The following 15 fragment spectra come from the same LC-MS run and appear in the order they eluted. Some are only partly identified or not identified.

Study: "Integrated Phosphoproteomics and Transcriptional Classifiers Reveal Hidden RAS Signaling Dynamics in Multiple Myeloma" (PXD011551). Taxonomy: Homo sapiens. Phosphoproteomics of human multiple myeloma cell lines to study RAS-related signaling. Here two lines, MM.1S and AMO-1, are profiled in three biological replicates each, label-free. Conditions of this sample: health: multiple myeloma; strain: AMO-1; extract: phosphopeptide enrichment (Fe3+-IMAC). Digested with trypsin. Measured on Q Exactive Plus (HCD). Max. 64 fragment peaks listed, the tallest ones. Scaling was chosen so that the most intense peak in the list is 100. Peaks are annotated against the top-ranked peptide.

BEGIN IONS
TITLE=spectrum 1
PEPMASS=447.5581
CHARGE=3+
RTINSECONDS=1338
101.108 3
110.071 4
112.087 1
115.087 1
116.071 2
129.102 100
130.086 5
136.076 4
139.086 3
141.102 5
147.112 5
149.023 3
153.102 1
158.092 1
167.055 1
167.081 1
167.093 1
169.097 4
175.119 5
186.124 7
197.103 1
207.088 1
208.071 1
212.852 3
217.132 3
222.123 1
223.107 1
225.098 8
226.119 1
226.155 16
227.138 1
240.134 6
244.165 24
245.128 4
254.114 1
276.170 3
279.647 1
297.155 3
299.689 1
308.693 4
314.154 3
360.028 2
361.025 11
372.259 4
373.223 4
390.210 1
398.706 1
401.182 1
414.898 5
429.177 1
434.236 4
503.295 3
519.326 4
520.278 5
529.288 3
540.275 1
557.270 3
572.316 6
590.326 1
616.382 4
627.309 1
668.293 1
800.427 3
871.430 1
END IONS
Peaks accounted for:
mz,ion
147.112,y1
244.165,y2
372.259,y3
519.326,y4
616.382,y5
308.693,y5^2+
186.124,b2
279.647,b5^2+
129.102,y1-H2O
130.086,y1-NH3
226.155,y2-H2O
227.138,y2-NH3
800.427,y7-H3PO4
529.288,y9-H3PO4^2+
169.097,b2-NH3
297.155,b3-H2O
540.275,b5-H2O
627.309,b6-H3PO4
314.154,b6-H3PO4^2+
871.430,b8-H3PO4
414.898,p-H3PO4^3+
373.223,int. PFK
101.108,imm K
Leading candidate: GKEKDS[Phospho]PFKPK, very high, 99%
Formula: C57H94N15O20P
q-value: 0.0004
Protein: Retinoblastoma-binding protein 5 (RBBP5, Q15291)
Protein positions: 492-502

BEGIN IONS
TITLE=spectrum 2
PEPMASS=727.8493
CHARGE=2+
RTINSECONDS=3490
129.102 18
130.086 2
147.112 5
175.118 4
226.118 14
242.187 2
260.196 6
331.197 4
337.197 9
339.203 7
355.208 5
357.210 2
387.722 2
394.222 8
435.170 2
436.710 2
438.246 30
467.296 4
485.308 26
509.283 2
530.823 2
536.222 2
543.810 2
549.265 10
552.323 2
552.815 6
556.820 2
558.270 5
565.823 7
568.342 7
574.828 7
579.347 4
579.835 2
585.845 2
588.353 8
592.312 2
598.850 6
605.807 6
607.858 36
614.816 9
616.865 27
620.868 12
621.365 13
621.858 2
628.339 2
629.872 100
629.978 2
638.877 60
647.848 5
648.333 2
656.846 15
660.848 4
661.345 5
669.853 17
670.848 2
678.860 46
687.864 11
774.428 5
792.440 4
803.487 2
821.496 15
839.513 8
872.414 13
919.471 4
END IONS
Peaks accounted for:
mz,ion
147.112,y1
260.196,y2
485.308,y4
919.471,y7
355.208,b3
536.222,b4
129.102,y1-H2O
130.086,y1-NH3
242.187,y2-H2O
467.296,y4-H2O
568.342,y5-H3PO4
821.496,y7-H3PO4
628.339,y10-H3PO4^2+
337.197,b3-H2O
438.246,b4-H3PO4
872.414,b7-H3PO4
436.710,b7-H3PO4^2+
549.265,b9-H3PO4^2+
605.807,b10-H3PO4^2+
678.860,p-H3PO4^2+
339.203,int. PQL
Leading candidate: TPRT[Phospho]PRT[Phospho]PQLK, moderate, 65%; else T[Phospho]PRTPRT[Phospho]PQLK, very low, 35%
The fragments leave the site open.
Protein: La-related protein 1 (LARP1, Q6PKG0)
Protein positions: 782-792

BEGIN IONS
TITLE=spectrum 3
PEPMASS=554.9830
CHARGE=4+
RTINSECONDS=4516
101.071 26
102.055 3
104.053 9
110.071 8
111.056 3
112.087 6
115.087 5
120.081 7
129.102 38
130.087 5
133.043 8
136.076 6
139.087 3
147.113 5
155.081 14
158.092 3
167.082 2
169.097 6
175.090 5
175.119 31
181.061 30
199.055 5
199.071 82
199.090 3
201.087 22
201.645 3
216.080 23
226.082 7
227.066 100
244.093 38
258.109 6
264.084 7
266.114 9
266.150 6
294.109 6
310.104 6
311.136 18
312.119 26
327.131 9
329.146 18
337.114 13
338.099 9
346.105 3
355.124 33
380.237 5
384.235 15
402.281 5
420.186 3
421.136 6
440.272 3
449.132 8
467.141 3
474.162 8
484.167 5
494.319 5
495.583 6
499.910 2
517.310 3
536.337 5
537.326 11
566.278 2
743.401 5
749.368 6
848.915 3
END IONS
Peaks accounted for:
mz,ion
175.119,y1
402.281,y3
201.645,y3^2+
517.310,y4
743.401,y6
158.092,y1-NH3
749.368,y12-H3PO4^2+
848.915,y14-H3PO4^2+
133.043,a1
264.084,a2
101.071,imm Q
102.055,imm E
104.053,imm M
110.071,imm H
112.087,imm R-NH3
136.076,imm Y
Leading candidate: C[Carbamidomethyl]MMAQYNRHDS[Phospho]PEDVKR, high, 85%
Formula: C86H138N29O32PS3
Protein: Stress-induced-phosphoprotein 1 (STIP1, P31948)
Protein positions: 471-487

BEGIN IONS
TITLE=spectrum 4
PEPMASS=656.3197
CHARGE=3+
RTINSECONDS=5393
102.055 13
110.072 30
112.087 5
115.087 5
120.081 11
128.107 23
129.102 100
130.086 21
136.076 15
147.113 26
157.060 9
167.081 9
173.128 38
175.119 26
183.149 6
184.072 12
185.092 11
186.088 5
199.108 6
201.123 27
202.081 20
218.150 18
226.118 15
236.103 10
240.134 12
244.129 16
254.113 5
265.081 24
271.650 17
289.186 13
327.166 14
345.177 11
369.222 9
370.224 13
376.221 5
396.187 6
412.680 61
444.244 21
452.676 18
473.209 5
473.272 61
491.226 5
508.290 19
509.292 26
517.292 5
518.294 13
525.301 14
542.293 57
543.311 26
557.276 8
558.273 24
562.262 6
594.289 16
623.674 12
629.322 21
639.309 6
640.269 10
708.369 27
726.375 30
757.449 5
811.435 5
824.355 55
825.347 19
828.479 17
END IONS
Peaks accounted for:
mz,ion
147.113,y1
218.150,y2
289.186,y3
376.221,y4
473.272,y5
640.269,y6
824.355,y8
412.680,y8^2+
201.123,b2
444.244,b4
543.311,b5
757.449,b7
828.479,b8
129.102,y1-H2O
130.086,y1-NH3
542.293,y6-H3PO4
271.650,y6-H3PO4^2+
629.322,y7-H3PO4
726.375,y8-H3PO4
525.301,b5-H2O
370.224,b7-H2O^2+
173.128,a2
167.081,int. PS-H2O
184.072,int. NS-H2O
185.092,int. PS
186.088,int. AN
202.081,int. NS
244.129,int. DK
327.166,int. PSAA
345.177,int. TDK
Leading candidate: VTDKVLTANSNPSS[Phospho]PSAAK, very high, 98%
Formula: C79H136N23O33P
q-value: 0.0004
Protein: MRG/MORF4L-binding protein (MRGBP, Q9NV56)
Protein positions: 182-200

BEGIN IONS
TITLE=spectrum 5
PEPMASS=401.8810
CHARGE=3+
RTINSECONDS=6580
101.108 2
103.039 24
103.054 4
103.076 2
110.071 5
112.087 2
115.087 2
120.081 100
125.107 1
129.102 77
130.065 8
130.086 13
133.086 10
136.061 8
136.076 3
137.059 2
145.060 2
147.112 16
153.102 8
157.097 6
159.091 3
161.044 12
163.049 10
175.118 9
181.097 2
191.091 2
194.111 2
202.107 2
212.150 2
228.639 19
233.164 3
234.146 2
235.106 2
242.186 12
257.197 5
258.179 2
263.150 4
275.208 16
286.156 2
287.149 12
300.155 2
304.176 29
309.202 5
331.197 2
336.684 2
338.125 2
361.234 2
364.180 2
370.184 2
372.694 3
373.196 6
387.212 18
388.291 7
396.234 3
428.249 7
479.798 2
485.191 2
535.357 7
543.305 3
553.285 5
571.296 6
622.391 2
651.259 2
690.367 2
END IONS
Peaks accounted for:
mz,ion
147.112,y1
275.208,y2
388.291,y3
535.357,y4
622.391,y5
304.176,b2
485.191,b3
129.102,y1-H2O
130.086,y1-NH3
257.197,y2-H2O
258.179,y2-NH3
479.798,y8-H3PO4^2+
287.149,b2-NH3
387.212,b3-H3PO4
194.111,b3-H3PO4^2+
571.296,b5-H3PO4
651.259,b5-H2O
286.156,b5-H3PO4^2+
235.106,int. SF
242.186,int. LK
101.108,imm K
112.087,imm R-NH3
120.081,imm F
Leading candidate: FRT[Phospho]PSFLKK, very high, 99%
Formula: C54H87N14O15P
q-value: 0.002

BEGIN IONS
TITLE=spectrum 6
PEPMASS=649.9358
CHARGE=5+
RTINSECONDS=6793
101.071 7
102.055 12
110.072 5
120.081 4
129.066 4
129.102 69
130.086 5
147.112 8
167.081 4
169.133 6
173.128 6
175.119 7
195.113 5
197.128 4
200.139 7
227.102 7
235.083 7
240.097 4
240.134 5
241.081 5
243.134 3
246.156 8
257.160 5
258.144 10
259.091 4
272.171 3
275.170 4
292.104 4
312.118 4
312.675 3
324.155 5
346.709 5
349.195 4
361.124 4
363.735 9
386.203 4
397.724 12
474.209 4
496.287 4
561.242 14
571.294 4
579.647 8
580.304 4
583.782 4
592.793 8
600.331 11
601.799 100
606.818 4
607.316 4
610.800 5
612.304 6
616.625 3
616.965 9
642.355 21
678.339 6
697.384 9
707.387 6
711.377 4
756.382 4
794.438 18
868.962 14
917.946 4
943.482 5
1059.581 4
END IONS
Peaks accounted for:
mz,ion
147.112,y1
275.170,y2
600.331,y5
697.384,y6
349.195,y6^2+
794.438,y7
397.724,y7^2+
756.382,y13^2+
917.946,y16^2+
612.304,y16^3+
129.102,b2^2+
257.160,b4^2+
571.294,b9^2+
606.818,b10^2+
130.086,y1-NH3
258.144,y2-NH3
386.203,y3-H2O
1059.581,y10-H3PO4
707.387,y13-H3PO4^2+
868.962,y16-H3PO4^2+
496.287,b4-NH3
312.675,b5-NH3^2+
324.155,int. PPE
678.339,int. PPEPEK
101.071,imm Q
102.055,imm E
607.316,b10^2+ isotope
Leading candidate: KKQQQLEEEAAKPPEPEKPVS[Phospho]PPPVEQK, high, 90%
Formula: C140H230N37O49P
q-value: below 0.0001
Protein: Nuclear receptor corepressor 1 (NCOR1, O75376)
Protein positions: 204-231

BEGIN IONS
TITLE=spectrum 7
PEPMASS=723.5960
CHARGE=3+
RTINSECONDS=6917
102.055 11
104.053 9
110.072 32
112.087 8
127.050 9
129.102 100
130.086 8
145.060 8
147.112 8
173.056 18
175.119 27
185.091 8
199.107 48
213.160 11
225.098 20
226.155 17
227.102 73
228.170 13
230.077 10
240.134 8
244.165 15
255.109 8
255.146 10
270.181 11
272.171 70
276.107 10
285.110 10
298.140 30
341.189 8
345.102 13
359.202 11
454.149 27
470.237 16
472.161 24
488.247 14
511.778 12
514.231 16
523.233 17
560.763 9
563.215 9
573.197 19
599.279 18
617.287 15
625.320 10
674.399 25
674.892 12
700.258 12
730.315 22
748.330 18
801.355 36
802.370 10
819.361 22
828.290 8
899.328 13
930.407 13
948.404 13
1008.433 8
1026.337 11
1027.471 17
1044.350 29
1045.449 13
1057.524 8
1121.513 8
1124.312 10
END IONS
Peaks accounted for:
mz,ion
175.119,y1
272.171,y2
828.290,y6
899.328,y7
563.215,y9^2+
225.098,b2
472.161,b4
285.110,b5^2+
700.258,b6
1044.350,b10
255.146,y2-NH3
341.189,y3-H3PO4
470.237,y4-H3PO4
599.279,y5-H3PO4
730.315,y6-H3PO4
801.355,y7-H3PO4
930.407,y8-H3PO4
514.231,y9-H3PO4^2+
454.149,b4-H2O
276.107,b5-H2O^2+
1026.337,b10-H2O
145.060,int. GD-CO
173.056,int. GD
185.091,int. SP
199.107,int. PE-CO
227.102,int. PE
230.077,int. GDG
298.140,int. PEA
345.102,int. GDGD
573.197,int. PMGDGD
102.055,imm E
104.053,imm M
110.072,imm H
112.087,imm R-NH3
Leading candidate: HSC[Carbamidomethyl]SPMGDGDPEAMEES[Phospho]PR, moderate, 75%; else HSC[Carbamidomethyl]S[Phospho]PMGDGDPEAMEESPR, very low, 25%
The fragments leave the site open.
Protein: Ubiquitin carboxyl-terminal hydrolase 36 (USP36, Q9P275)
Protein positions: 936-954

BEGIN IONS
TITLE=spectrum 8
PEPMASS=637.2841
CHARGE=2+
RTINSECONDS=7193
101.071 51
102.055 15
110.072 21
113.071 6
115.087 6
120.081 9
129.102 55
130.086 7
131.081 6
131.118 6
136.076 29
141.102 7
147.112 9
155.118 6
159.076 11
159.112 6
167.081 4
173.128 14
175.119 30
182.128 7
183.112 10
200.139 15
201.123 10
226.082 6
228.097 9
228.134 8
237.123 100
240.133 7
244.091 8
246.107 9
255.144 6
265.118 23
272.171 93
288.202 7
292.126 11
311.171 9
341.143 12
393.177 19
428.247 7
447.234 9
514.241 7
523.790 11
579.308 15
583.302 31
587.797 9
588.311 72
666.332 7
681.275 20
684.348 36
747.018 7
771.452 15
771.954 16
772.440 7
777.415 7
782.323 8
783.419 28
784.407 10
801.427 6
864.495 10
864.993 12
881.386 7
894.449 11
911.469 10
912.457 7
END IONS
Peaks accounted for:
mz,ion
175.119,y1
272.171,y2
681.275,y5
341.143,y5^2+
782.323,y6
881.386,y7
265.118,b2
393.177,b3
255.144,y2-NH3
583.302,y5-H3PO4
684.348,y6-H3PO4
783.419,y7-H3PO4
911.469,y8-H3PO4
237.123,a2
173.128,int. VT-CO
183.112,int. VT-H2O
200.139,int. QV-CO
201.123,int. VT
228.134,int. QV
292.126,int. YQ
101.071,imm Q
136.076,imm Y
Leading candidate: TYQVTPMT[Phospho]PR, very high, 99%
Formula: C52H85N14O19PS
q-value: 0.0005
Protein: Disks large-associated protein 5 (DLGAP5, Q15398)
Protein positions: 322-331

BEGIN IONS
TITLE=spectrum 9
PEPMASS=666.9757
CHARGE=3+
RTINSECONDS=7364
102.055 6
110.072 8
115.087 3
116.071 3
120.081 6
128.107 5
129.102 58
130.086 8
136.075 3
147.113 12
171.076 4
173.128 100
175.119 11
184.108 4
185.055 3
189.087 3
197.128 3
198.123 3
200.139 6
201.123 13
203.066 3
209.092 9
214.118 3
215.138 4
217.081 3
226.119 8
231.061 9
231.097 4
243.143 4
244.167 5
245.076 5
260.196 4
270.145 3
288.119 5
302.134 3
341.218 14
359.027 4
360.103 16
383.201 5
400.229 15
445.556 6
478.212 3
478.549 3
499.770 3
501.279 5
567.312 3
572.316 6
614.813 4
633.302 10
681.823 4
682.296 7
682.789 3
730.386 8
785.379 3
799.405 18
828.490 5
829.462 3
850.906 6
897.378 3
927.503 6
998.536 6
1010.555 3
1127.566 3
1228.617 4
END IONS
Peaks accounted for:
mz,ion
175.119,y1
400.229,y3
501.279,y4
572.316,y5
730.386,y7
897.378,y8
201.123,b2
383.201,y3-NH3
799.405,y8-H3PO4
927.503,y9-H3PO4
998.536,y10-H3PO4
499.770,y10-H3PO4^2+
1228.617,y12-H3PO4
614.813,y12-H3PO4^2+
850.906,y16-H3PO4^2+
173.128,a2
197.128,int. IT-H2O
198.123,int. PQ-CO
200.139,int. AK
203.066,int. DD-CO
215.138,int. IT
217.081,int. DE-CO
226.119,int. PQ
231.061,int. DD
231.097,int. TE
245.076,int. DE
270.145,int. ATP
302.134,int. TEA
360.103,int. DDE
102.055,imm E
Leading candidate: SIDDEITEAKS[Phospho]GTATPQR, high, 95%
Formula: C78H132N23O36P
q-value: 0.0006
Protein: 5'-AMP-activated protein kinase catalytic subunit alpha-1 (PRKAA1, Q13131)
Protein positions: 476-493

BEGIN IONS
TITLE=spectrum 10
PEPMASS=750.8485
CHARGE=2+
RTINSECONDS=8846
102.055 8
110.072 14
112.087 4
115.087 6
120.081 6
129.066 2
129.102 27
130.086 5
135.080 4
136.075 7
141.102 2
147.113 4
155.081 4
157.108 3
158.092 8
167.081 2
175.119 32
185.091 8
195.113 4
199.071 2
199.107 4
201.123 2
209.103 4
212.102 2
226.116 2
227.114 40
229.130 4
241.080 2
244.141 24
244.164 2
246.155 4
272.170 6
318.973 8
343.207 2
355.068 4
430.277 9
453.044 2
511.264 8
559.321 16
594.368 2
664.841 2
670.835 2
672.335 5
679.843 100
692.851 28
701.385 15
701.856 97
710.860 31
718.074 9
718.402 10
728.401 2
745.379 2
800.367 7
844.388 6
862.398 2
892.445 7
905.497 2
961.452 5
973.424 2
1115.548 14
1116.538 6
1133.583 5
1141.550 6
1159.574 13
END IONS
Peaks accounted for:
mz,ion
175.119,y1
246.155,y2
430.277,y4
559.321,y5
745.379,y7
892.445,y8
244.141,b2
157.108,y1-H2O
158.092,y1-NH3
229.130,y2-NH3
1159.574,y11-H3PO4
227.114,b2-NH3
511.264,b5-H3PO4
844.388,b8-H3PO4
973.424,b9-H3PO4
701.856,p-H3PO4^2+
199.107,int. PT
102.055,imm E
112.087,imm R-NH3
120.081,imm F
Leading candidate: SRPTS[Phospho]FADELAAR, moderate, 70%; else SRPT[Phospho]SFADELAAR, very low, 25%
The fragments leave the site open.

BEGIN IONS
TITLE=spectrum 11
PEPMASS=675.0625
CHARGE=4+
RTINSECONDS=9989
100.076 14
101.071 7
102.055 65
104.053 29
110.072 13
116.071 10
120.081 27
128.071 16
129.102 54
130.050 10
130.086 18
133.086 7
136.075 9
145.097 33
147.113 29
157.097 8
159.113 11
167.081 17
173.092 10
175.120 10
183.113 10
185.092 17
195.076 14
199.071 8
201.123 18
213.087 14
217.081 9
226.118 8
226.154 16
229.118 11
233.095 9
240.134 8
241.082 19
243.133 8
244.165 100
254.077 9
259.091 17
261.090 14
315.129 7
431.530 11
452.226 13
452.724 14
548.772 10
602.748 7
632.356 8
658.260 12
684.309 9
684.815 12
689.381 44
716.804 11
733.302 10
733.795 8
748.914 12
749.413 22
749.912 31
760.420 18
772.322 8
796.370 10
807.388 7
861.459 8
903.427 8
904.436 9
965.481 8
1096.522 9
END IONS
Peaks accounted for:
mz,ion
147.113,y1
244.165,y2
632.356,y6
689.381,y7
760.420,y8
861.459,y9
1096.522,b9
548.772,b9^2+
733.302,b12^2+
129.102,y1-H2O
130.086,y1-NH3
226.154,y2-H2O
684.309,b12-H3PO4^2+
102.055,imm E
104.053,imm M
120.081,imm F
684.815,b12-H3PO4^2+ isotope
Leading candidate: KSFSKEELM[Oxidation]S[Phospho]SDLEETAGSTSIPK, low, 50%; else KSFSKEELM[Oxidation]SS[Phospho]DLEETAGSTSIPK, very low, 30%
The fragments leave the site open.

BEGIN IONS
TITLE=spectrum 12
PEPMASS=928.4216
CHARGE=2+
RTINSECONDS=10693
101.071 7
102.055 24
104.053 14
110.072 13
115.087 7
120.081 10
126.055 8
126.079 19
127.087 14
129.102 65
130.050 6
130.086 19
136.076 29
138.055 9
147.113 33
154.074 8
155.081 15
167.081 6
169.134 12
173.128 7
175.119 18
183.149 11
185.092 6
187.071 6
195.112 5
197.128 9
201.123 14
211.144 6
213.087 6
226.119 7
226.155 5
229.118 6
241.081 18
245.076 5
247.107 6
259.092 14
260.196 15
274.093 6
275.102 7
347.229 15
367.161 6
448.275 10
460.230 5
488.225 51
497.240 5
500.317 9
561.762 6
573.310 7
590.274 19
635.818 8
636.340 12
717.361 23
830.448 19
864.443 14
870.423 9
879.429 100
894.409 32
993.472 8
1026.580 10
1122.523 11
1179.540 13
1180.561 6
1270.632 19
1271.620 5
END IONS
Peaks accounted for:
mz,ion
147.113,y1
260.196,y2
347.229,y3
448.275,y4
636.340,y6
864.443,y8
1270.632,y12
635.818,y12^2+
129.102,y1-H2O
130.086,y1-NH3
275.102,b2-H3PO4
488.225,b4-H3PO4
894.409,b8-H3PO4
993.472,b9-H3PO4
497.240,b9-H3PO4^2+
1122.523,b10-H3PO4
561.762,b10-H3PO4^2+
1179.540,b11-H3PO4
590.274,b11-H3PO4^2+
879.429,p-H3PO4^2+
173.128,int. SL-CO
185.092,int. PD-CO
187.071,int. EG
195.112,int. PP
201.123,int. SL
213.087,int. PD
229.118,int. VE
102.055,imm E
104.053,imm M
136.076,imm Y
Leading candidate: [Acetyl]-S[Phospho]YGRPPPDVEGMTSLK, very high, 99%
Formula: C77H123N20O29PS
Protein: Serine/arginine-rich splicing factor 2 (SRSF2, Q01130)
Protein positions: 2-17

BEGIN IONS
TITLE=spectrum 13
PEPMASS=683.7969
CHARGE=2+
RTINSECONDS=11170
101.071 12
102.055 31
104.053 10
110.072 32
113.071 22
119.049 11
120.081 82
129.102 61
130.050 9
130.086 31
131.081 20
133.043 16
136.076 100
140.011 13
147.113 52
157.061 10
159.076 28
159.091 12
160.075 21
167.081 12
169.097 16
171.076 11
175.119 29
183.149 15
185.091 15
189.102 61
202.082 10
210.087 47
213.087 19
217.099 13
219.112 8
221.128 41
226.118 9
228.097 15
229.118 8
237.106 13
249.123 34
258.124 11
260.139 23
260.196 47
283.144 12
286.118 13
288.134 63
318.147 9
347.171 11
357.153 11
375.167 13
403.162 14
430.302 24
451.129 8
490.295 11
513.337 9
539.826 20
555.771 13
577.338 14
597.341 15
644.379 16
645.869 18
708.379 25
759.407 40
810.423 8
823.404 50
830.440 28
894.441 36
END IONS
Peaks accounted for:
mz,ion
147.113,y1
260.196,y2
430.302,y4
577.338,y5
708.379,y6
823.404,y7
894.441,y8
159.076,b2
129.102,y1-H2O
130.086,y1-NH3
513.337,y5-CH4SO
644.379,y6-CH4SO
759.407,y7-CH4SO
830.440,y8-CH4SO
555.771,y10-H3PO4^2+
228.097,b3-H3PO4
375.167,b4-H3PO4
131.081,a2
318.147,int. M[Oxidation]GI
451.129,int. DMM[Oxidation]G
104.053,imm M
120.081,imm F
Leading candidate: ASS[Phospho]FADMM[Oxidation]GILK, high, 95%
Formula: C55H92N13O21PS2
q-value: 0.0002
Protein: Mitochondrial fission regulator 1-like (MTFR1L, Q9H019)
Protein positions: 236-247

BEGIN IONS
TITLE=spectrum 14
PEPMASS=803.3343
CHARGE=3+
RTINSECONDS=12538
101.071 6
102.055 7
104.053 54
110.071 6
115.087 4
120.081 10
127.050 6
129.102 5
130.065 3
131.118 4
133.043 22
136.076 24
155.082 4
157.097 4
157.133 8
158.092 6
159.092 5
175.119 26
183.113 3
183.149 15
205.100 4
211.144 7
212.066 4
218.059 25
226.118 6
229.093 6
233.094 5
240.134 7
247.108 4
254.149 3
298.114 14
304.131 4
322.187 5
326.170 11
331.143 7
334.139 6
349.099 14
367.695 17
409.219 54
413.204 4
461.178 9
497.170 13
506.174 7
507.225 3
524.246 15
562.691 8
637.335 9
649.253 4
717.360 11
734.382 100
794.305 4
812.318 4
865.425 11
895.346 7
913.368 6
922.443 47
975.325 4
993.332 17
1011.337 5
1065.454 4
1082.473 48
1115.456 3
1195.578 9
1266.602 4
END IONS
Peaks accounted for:
mz,ion
175.119,y1
322.187,y2
409.219,y3
524.246,y4
637.335,y5
734.382,y6
367.695,y6^2+
865.425,y7
922.443,y8
1082.473,y9
1266.602,y11
229.093,b2
1011.337,b8
158.092,y1-NH3
717.360,y6-NH3
1065.454,y9-NH3
212.066,b2-NH3
298.114,b3-H3PO4
461.178,b4-H3PO4
649.253,b6-H3PO4
812.318,b7-H3PO4
913.368,b8-H3PO4
993.332,b8-H2O
183.149,int. PL-CO
205.100,int. TM-CO
211.144,int. PL
218.059,int. C[Carbamidomethyl]G
233.094,int. TM
304.131,int. TMA
326.170,int. PLD
331.143,int. IC[Carbamidomethyl]G
349.099,int. C[Carbamidomethyl]GM
413.204,int. PLDS
104.053,imm M
120.081,imm F
133.043,imm C(cam)
136.076,imm Y
Leading candidate: NNS[Phospho]YTSYTMAIC[Carbamidomethyl]GMPLDSFR, moderate, 75%; else NNSYTS[Phospho]YTMAIC[Carbamidomethyl]GMPLDSFR, very low, 15%; else NNSYT[Phospho]SYTMAIC[Carbamidomethyl]GMPLDSFR, very low, 5%
The fragments leave the site open.
Protein: Sodium-dependent phosphate transporter 1 (SLC20A1, Q8WUM9)
Protein positions: 415-434

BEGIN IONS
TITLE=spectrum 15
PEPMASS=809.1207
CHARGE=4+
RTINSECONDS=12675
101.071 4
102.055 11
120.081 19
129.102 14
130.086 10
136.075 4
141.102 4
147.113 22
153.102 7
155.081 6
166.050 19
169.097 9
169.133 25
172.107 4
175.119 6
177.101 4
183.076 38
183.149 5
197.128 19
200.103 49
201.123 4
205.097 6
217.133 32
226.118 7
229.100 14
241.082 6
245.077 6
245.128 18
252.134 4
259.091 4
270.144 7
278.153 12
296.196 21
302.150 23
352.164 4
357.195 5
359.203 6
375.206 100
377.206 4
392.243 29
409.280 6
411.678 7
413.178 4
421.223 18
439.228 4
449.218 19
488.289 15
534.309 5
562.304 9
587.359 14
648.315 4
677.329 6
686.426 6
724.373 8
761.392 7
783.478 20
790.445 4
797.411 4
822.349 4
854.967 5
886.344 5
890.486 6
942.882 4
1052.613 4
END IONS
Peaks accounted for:
mz,ion
147.113,y1
278.153,y2
375.206,y3
488.289,y4
587.359,y5
686.426,y6
783.478,y7
392.243,y7^2+
1052.613,y10
790.445,y14^2+
854.967,y15^2+
890.486,y16^2+
200.103,b2
648.315,b6
761.392,b7
129.102,y1-H2O
130.086,y1-NH3
357.195,y3-H2O
183.076,b2-NH3
172.107,a2
141.102,int. PA-CO
169.097,int. PA
169.133,int. PV-CO
177.101,int. FG-CO
197.128,int. PV
205.097,int. FG
217.133,int. PF-CO
226.118,int. QP
229.100,int. PM
241.082,int. EE-H2O
245.128,int. PF
252.134,int. PAT-H2O
259.091,int. EE
270.144,int. PAT
296.196,int. PVV
302.150,int. PFG
352.164,int. FGF
409.280,int. PVVI
449.218,int. PFGF
562.304,int. PFGFI
677.329,int. PFGFID
101.071,imm Q
102.055,imm E
120.081,imm F
Leading candidate: AQPFGFIDS[Phospho]DT[Phospho]DAEEERIPATPVVIPMK, very high, 99%
Formula: C137H215N33O51P2S
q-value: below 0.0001
Protein: Mediator of DNA damage checkpoint protein 1 (MDC1, Q14676)
Protein positions: 321-348